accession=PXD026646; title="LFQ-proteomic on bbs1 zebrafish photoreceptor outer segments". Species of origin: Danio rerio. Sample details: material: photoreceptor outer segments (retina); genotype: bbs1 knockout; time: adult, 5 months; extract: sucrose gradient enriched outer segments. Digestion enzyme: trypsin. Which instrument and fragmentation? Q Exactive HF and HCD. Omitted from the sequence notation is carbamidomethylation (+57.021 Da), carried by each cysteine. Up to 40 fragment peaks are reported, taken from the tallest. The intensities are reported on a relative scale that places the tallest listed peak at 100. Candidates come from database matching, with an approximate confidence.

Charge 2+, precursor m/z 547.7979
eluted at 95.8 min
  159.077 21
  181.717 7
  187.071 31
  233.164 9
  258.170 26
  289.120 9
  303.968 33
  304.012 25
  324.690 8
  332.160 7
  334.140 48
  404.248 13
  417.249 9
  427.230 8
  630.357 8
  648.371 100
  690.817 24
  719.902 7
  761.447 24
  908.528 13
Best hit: DAFLPFSLGK
Probability: 90%
Precursor mass error: +0.4 ppm
Share of listed intensity explained: 64%
Bonds covered: 4 of 9
Assigned peaks:
a2: 159.077
b2: 187.071
y6²⁺: 324.690
PFS internal: 332.160
b3: 334.140
y4: 404.248
y6-H2O: 630.357
y6: 648.371
y7: 761.447
y8: 908.528